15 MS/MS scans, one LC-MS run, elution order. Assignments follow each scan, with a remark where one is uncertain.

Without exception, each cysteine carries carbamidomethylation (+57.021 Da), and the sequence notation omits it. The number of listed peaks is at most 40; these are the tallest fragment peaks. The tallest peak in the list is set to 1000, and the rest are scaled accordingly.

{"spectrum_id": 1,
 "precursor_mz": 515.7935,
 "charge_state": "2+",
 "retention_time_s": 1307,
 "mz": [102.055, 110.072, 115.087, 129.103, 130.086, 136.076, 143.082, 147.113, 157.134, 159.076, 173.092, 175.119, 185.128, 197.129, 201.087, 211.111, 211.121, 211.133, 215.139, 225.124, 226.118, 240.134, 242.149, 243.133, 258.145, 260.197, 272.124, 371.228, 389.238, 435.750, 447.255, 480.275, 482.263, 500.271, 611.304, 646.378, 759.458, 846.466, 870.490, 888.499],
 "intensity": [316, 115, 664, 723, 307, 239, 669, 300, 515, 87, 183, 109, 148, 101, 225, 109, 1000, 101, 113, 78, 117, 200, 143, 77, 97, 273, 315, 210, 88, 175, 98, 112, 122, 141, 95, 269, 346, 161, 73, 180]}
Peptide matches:
* AAEIEKELK [very strong]
Modified residues: none
Explained intensity: 65%
Peak annotations: [(147.113, "y1 +K"), (260.197, "y2 +L"), (389.238, "y3 +E"), (646.378, "y5 +EK"), (759.458, "y6 +I"), (888.499, "y7 +E"), (480.275, "y8++ +A"), (143.082, "b2 +AA"), (272.124, "b3 +E"), (129.103, "y1-H2O"), (130.086, "y1-NH3"), (371.228, "y3-H2O"), (870.490, "y7-H2O"), (435.750, "y7-H2O++"), (115.087, "a2"), (173.092, "internal-AE-CO"), (201.087, "internal-AE"), (215.139, "internal-EI-CO"), (225.124, "internal-EI-H2O"), (240.134, "internal-EK-H2O"), (243.133, "internal-EI"), (258.145, "internal-EK"), (500.271, "internal-EIEK"), (102.055, "imm. E")]

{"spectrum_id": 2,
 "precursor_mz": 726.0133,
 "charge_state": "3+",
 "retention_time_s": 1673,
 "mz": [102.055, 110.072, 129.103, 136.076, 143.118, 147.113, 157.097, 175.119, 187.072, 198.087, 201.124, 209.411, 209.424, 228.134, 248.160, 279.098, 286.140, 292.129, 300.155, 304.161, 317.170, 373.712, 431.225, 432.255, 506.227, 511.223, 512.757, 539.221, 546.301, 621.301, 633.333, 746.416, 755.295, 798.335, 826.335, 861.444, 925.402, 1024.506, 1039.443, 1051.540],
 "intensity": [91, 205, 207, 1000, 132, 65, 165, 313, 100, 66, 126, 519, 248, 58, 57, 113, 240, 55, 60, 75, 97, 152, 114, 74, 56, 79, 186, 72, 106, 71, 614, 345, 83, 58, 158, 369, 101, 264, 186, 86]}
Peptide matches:
* GSAGEHSEAVGGLYDISNKER [very strong]
Modified residues: none
Explained intensity: 79%
Peak annotations: [(175.119, "y1 +R"), (304.161, "y2 +E"), (432.255, "y3 +K"), (546.301, "y4 +N"), (633.333, "y5 +S"), (317.170, "y5++"), (746.416, "y6 +I"), (373.712, "y6++"), (861.444, "y7 +D"), (431.225, "y7++"), (1024.506, "y8 +Y"), (512.757, "y8++"), (539.221, "b6"), (755.295, "b8 +SE"), (826.335, "b9 +A"), (925.402, "b10 +V"), (1039.443, "b12 +GG"), (198.087, "b3-H2O"), (511.223, "b12-H2O++"), (798.335, "a9"), (129.103, "internal-VG-CO"), (157.097, "internal-VG"), (187.072, "internal-GE"), (201.124, "internal-IS"), (228.134, "internal-AVG"), (279.098, "internal-YD"), (300.155, "internal-EAV"), (102.055, "imm. E"), (110.072, "imm. H"), (136.076, "imm. Y")]

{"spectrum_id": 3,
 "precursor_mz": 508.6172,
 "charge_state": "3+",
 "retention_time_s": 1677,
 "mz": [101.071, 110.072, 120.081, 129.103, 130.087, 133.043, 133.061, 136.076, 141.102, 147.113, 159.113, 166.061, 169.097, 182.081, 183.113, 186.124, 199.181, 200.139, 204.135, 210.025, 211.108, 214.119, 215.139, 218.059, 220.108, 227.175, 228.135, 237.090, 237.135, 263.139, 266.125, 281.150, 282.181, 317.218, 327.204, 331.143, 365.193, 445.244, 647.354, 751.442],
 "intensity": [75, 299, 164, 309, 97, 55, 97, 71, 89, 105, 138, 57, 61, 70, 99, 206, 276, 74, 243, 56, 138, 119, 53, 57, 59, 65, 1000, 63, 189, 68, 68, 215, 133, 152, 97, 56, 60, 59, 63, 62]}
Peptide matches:
* LLVHQSQAGCIIGK [strong]
Modified residues: only the fixed ones
Explained intensity: 41%
Peak annotations: [(147.113, "y1 +K"), (204.135, "y2 +G"), (317.218, "y3 +I"), (159.113, "y3++"), (647.354, "y6 +GCI"), (227.175, "b2 +LL"), (129.103, "y1-H2O"), (130.087, "y1-NH3"), (186.124, "y2-H2O"), (199.181, "a2"), (331.143, "internal-GCI"), (365.193, "internal-VHQ"), (101.071, "imm. Q"), (110.072, "imm. H"), (133.043, "imm. C(cam)")]

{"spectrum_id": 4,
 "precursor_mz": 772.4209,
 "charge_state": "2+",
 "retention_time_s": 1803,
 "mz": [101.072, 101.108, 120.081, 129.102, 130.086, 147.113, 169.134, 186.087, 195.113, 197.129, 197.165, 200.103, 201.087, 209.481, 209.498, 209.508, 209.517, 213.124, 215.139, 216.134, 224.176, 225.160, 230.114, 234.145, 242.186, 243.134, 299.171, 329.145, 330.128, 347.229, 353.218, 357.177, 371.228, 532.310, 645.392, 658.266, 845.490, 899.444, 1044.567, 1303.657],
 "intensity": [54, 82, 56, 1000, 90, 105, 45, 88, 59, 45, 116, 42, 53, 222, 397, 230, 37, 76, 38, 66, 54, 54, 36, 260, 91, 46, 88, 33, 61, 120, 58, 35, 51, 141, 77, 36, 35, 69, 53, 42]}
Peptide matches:
* KLEEAEAQLGQLSK [very strong]
Modified residues: none
Explained intensity: 60%
Peak annotations: [(147.113, "y1 +K"), (234.145, "y2 +S"), (347.229, "y3 +L"), (532.310, "y5 +GQ"), (645.392, "y6 +L"), (1044.567, "y10"), (242.186, "b2 +KL"), (371.228, "b3 +E"), (899.444, "b8"), (129.102, "y1-H2O"), (130.086, "y1-NH3"), (216.134, "y2-H2O"), (224.176, "b2-H2O"), (225.160, "b2-NH3"), (353.218, "b3-H2O"), (101.108, "a1"), (299.171, "internal-QLG"), (329.145, "internal-EAQ"), (330.128, "internal-EEA"), (101.072, "imm. Q")]

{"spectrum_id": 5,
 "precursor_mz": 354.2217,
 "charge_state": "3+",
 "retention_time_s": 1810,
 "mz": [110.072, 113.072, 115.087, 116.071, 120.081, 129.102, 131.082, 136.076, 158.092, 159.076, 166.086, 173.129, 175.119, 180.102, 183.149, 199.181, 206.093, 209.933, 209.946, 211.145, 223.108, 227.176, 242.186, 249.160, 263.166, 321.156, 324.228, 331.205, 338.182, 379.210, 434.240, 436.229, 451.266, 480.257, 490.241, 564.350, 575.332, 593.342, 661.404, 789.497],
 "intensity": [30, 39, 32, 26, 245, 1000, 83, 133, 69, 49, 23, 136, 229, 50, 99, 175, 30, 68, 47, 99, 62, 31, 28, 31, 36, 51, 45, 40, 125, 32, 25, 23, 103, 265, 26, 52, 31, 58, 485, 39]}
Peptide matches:
* ASLKPLLYR [very strong]
Modified residues: none
Explained intensity: 37%
Peak annotations: [(175.119, "y1 +R"), (338.182, "y2 +Y"), (451.266, "y3 +L"), (564.350, "y4 +L"), (661.404, "y5 +P"), (331.205, "y5++"), (789.497, "y6 +K"), (159.076, "b2 +AS"), (249.160, "b5++ +LKP"), (158.092, "y1-NH3"), (321.156, "y2-NH3"), (434.240, "y3-NH3"), (131.082, "a2"), (324.228, "internal-PLL"), (136.076, "imm. Y")]

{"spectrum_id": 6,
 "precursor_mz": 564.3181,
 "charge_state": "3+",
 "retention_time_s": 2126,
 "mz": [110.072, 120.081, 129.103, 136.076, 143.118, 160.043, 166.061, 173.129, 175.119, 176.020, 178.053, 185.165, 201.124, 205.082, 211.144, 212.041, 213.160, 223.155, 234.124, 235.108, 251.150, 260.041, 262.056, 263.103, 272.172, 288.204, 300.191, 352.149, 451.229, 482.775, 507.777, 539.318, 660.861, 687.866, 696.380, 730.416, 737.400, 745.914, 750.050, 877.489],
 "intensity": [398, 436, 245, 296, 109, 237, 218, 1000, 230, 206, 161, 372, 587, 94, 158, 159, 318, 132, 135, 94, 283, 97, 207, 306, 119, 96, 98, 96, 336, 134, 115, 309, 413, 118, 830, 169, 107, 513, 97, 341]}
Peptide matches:
* SLVANEIASHLRQPR [very strong]
Modified residues: none
Explained intensity: 57%
Species: Macrostomum lignano
Peak annotations: [(175.119, "y1 +R"), (272.172, "y2 +P"), (482.775, "y8++"), (539.318, "y9++ +I"), (660.861, "y11++ +NE"), (696.380, "y12++ +A"), (745.914, "y13++ +V"), (201.124, "b2 +SL"), (300.191, "b3 +V"), (687.866, "y12-NH3++"), (737.400, "y13-NH3++"), (173.129, "a2"), (185.165, "internal-LV-CO"), (213.160, "internal-LV"), (223.155, "internal-HL-CO"), (251.150, "internal-HL"), (110.072, "imm. H")]

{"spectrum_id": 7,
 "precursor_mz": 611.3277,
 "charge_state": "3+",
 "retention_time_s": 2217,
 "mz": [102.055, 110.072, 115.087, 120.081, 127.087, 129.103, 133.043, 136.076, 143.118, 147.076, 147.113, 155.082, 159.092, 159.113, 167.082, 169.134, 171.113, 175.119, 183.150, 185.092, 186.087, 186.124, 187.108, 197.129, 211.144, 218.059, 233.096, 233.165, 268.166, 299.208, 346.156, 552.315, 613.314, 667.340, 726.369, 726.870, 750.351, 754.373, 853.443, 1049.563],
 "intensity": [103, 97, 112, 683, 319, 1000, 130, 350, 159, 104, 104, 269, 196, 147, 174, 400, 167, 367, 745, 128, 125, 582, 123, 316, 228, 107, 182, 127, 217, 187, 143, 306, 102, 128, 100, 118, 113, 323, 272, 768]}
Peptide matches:
* LGPLGCGKPVVSDTYLR [very strong]
Modified residues: only the fixed ones
Explained intensity: 35%
Peak annotations: [(175.119, "y1 +R"), (552.315, "y4 +TYL"), (667.340, "y5 +D"), (754.373, "y6 +S"), (853.443, "y7 +V"), (1049.563, "y9 +PV"), (726.369, "y13++"), (171.113, "b2 +LG"), (268.166, "b3 +P"), (143.118, "a2"), (346.156, "internal-CGK"), (613.314, "internal-PLGCGK"), (133.043, "imm. C(cam)"), (136.076, "imm. Y"), (726.870, "y13++ M+1")]

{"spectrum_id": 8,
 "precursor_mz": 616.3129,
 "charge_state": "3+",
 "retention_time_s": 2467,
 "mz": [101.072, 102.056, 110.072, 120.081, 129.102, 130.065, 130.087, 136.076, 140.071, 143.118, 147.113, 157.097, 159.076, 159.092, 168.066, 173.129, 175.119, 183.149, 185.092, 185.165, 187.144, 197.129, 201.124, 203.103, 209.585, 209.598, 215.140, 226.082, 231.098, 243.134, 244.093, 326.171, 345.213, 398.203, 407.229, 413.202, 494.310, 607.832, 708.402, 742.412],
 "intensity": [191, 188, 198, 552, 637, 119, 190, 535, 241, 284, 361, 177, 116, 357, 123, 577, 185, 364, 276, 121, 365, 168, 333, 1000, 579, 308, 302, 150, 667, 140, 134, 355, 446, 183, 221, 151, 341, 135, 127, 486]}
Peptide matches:
* TEISPIDWYPGKDPTK [strong]
Modified residues: none
Explained intensity: 45%
Peak annotations: [(147.113, "y1 +K"), (345.213, "y3 +PT"), (742.412, "y7"), (231.098, "b2 +TE"), (129.102, "y1-H2O"), (130.087, "y1-NH3"), (326.171, "b3-H2O"), (413.202, "b4-H2O"), (203.103, "a2"), (398.203, "internal-PGKD"), (102.056, "imm. E"), (136.076, "imm. Y"), (159.092, "imm. W")]

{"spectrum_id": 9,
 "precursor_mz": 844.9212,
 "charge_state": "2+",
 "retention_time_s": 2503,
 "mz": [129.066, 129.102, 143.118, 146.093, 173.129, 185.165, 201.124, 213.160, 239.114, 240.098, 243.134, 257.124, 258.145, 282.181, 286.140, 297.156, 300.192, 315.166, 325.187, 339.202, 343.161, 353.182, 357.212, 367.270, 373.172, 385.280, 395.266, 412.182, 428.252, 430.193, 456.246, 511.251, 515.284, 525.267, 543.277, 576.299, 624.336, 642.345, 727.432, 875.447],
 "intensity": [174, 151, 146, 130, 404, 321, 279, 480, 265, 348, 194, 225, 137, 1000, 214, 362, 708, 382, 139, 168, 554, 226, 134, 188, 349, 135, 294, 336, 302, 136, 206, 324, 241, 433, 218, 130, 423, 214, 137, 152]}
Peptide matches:
* QQLESEVADLSNEVK [weak]
Peak annotations: [(576.299, "y5"), (875.447, "y8 +ADL"), (257.124, "b2 +QQ"), (129.102, "y1-H2O"), (357.212, "y3-H2O"), (543.277, "y10-H2O++"), (239.114, "b2-H2O"), (240.098, "b2-NH3"), (353.182, "b3-NH3")]

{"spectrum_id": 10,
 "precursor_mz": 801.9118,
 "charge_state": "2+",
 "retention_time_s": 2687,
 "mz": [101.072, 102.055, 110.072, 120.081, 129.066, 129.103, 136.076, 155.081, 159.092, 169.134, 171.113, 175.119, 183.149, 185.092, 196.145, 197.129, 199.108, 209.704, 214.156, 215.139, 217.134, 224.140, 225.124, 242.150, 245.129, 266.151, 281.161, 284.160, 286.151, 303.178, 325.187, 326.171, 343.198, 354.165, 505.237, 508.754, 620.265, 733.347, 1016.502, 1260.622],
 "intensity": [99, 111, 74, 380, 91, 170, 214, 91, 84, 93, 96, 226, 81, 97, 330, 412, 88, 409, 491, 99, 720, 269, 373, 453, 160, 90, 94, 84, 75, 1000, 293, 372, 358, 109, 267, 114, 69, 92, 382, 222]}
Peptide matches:
* QLTPFPSVLDSDQR [very strong]
Modified residues: none
Explained intensity: 79%
Peak annotations: [(175.119, "y1 +R"), (303.178, "y2 +Q"), (505.237, "y4 +SD"), (620.265, "y5 +D"), (733.347, "y6 +L"), (1016.502, "y9 +PSV"), (508.754, "y9++"), (1260.622, "y11 +PF"), (242.150, "b2 +QL"), (343.198, "b3 +T"), (286.151, "y2-NH3"), (224.140, "b2-H2O"), (225.124, "b2-NH3"), (325.187, "b3-H2O"), (326.171, "b3-NH3"), (101.072, "a1"), (214.156, "a2"), (171.113, "internal-TP-CO"), (185.092, "internal-PS"), (197.129, "internal-LT-H2O"), (199.108, "internal-TP"), (215.139, "internal-LT"), (217.134, "internal-PF-CO"), (245.129, "internal-PF"), (266.151, "internal-PSV-H2O"), (284.160, "internal-PSV"), (120.081, "imm. F")]

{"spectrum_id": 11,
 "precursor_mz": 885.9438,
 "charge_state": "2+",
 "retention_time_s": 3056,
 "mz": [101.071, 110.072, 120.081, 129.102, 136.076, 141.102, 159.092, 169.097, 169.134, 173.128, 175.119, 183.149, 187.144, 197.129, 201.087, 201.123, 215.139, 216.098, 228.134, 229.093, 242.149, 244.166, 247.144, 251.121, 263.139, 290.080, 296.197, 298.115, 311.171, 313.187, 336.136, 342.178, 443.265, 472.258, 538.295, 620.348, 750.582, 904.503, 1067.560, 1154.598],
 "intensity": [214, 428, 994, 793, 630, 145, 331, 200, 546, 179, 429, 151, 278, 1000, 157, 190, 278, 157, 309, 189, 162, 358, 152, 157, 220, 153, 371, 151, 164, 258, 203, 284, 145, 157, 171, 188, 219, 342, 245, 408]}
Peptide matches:
* STNNSLSYGNIANFLR [strong]
Modified residues: none
Explained intensity: 27%
Peak annotations: [(175.119, "y1 +R"), (620.348, "y5"), (904.503, "y8 +GNI"), (1067.560, "y9 +Y"), (1154.598, "y10 +S"), (120.081, "imm. F"), (136.076, "imm. Y")]

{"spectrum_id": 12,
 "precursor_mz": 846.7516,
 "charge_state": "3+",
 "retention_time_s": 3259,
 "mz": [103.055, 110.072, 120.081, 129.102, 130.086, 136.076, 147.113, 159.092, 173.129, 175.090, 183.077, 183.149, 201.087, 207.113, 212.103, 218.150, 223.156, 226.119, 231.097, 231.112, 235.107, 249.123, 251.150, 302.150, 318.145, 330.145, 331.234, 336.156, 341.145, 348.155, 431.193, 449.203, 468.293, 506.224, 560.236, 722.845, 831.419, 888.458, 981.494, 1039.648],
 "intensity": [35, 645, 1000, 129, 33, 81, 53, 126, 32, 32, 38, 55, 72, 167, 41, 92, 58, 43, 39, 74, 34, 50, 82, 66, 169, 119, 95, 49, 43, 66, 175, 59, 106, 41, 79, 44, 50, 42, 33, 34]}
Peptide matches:
* (+42.01)-ASFTEWLNSGSYSRDDLVHIAK [strong]
Modified residues: acetylation on the N-terminus
Explained intensity: 87%
Peak annotations: [(147.113, "y1 +K"), (218.150, "y2 +A"), (331.234, "y3 +I"), (468.293, "y4 +H"), (831.419, "y15++"), (201.087, "b2 +(+42.01)-AS"), (348.155, "b3 +F"), (449.203, "b4 +T"), (129.102, "y1-H2O"), (130.086, "y1-NH3"), (183.077, "b2-H2O"), (330.145, "b3-H2O"), (431.193, "b4-H2O"), (560.236, "b5-H2O"), (207.113, "internal-SF-CO"), (223.156, "internal-HI-CO"), (231.097, "internal-TE"), (231.112, "internal-FT-H2O"), (235.107, "internal-SF"), (249.123, "internal-FT"), (251.150, "internal-HI"), (318.145, "internal-SFT-H2O"), (336.156, "internal-SFT"), (110.072, "imm. H"), (120.081, "imm. F"), (136.076, "imm. Y"), (159.092, "imm. W")]

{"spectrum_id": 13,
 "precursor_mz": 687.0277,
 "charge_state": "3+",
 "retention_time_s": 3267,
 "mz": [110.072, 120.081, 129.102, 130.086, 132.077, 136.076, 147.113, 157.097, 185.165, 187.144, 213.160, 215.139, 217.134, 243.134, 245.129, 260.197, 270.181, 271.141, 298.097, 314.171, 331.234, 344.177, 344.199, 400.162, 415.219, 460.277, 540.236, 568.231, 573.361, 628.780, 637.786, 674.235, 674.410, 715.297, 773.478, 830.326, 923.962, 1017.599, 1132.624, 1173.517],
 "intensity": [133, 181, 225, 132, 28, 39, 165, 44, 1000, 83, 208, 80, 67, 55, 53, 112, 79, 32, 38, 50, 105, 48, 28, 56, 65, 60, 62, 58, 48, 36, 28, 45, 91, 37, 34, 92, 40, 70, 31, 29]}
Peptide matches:
* LVGVNCHFDPFVTLEAIK [very strong]
Modified residues: only the fixed ones
Explained intensity: 87%
Peak annotations: [(147.113, "y1 +K"), (260.197, "y2 +I"), (331.234, "y3 +A"), (460.277, "y4 +E"), (573.361, "y5 +L"), (674.410, "y6 +T"), (773.478, "y7 +V"), (1017.599, "y9 +PF"), (1132.624, "y10 +D"), (923.962, "y16++"), (213.160, "b2 +LV"), (270.181, "b3 +G"), (129.102, "y1-H2O"), (130.086, "y1-NH3"), (185.165, "a2"), (157.097, "internal-VG"), (187.144, "internal-TL-CO"), (215.139, "internal-TL"), (217.134, "internal-PF-CO"), (243.134, "internal-LE"), (245.129, "internal-PF"), (271.141, "internal-GVN"), (298.097, "internal-CH"), (314.171, "internal-LEA"), (344.199, "internal-PFV"), (400.162, "internal-HFD"), (415.219, "internal-TLEA"), (110.072, "imm. H"), (120.081, "imm. F")]

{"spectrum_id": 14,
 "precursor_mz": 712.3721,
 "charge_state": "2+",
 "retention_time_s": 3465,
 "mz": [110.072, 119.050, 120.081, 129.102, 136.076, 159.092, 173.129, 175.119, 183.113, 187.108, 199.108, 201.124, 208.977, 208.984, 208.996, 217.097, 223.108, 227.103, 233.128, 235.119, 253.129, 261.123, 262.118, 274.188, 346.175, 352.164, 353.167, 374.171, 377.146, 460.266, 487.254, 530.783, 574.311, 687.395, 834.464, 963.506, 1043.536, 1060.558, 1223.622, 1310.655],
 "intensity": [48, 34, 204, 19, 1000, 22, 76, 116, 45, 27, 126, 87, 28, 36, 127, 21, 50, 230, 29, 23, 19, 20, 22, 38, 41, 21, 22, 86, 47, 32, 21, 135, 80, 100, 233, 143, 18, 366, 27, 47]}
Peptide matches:
* ISYPEFLNWVR [very strong]
Modified residues: none
Explained intensity: 86%
Peak annotations: [(175.119, "y1 +R"), (274.188, "y2 +V"), (460.266, "y3 +W"), (574.311, "y4 +N"), (687.395, "y5 +L"), (834.464, "y6 +F"), (963.506, "y7 +E"), (1060.558, "y8 +P"), (530.783, "y8++"), (1223.622, "y9 +Y"), (1310.655, "y10 +S"), (201.124, "b2 +IS"), (1043.536, "y8-NH3"), (183.113, "b2-H2O"), (346.175, "b3-H2O"), (173.129, "a2"), (199.108, "internal-PE-CO"), (227.103, "internal-PE"), (233.128, "internal-YP-CO"), (261.123, "internal-YP"), (374.171, "internal-PEF"), (487.254, "internal-PEFL"), (120.081, "imm. F"), (136.076, "imm. Y"), (159.092, "imm. W")]

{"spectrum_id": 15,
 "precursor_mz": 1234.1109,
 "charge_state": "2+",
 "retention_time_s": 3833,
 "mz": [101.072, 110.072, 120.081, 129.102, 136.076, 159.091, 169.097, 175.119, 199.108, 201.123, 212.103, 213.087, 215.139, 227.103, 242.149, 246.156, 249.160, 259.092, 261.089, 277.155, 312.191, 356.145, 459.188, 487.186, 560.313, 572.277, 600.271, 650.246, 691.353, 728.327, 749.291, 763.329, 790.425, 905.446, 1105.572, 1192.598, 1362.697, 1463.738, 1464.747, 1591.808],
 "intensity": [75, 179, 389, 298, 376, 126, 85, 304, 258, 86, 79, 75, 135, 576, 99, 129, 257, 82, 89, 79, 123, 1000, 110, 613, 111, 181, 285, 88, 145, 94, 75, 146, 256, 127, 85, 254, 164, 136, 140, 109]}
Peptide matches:
* IYPEEMIQTGISSIDVMNSIAR [very strong]
Modified residues: none
Explained intensity: 61%
Peak annotations: [(175.119, "y1 +R"), (246.156, "y2 +A"), (560.313, "y5 +NSI"), (691.353, "y6 +M"), (790.425, "y7 +V"), (905.446, "y8 +D"), (1105.572, "y10 +SI"), (1192.598, "y11 +S"), (1362.697, "y13 +GI"), (1463.738, "y14 +T"), (1591.808, "y15 +Q"), (277.155, "b2 +IY"), (763.329, "b6"), (249.160, "a2"), (356.145, "internal-PEE"), (487.186, "internal-PEEM"), (600.271, "internal-PEEMI"), (728.327, "internal-PEEMIQ"), (101.072, "imm. Q"), (136.076, "imm. Y"), (1464.747, "y14 M+1")]

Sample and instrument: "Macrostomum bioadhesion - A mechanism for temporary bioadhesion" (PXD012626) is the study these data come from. The biological source of the sample is Macrostomum lignano. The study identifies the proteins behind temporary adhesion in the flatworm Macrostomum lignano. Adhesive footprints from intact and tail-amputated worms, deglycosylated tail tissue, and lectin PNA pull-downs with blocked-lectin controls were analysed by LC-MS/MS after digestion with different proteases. Experimental condition: strain: DV1. Proteolysis: trypsin. Recorded with HCD fragmentation (instrument: Q Exactive).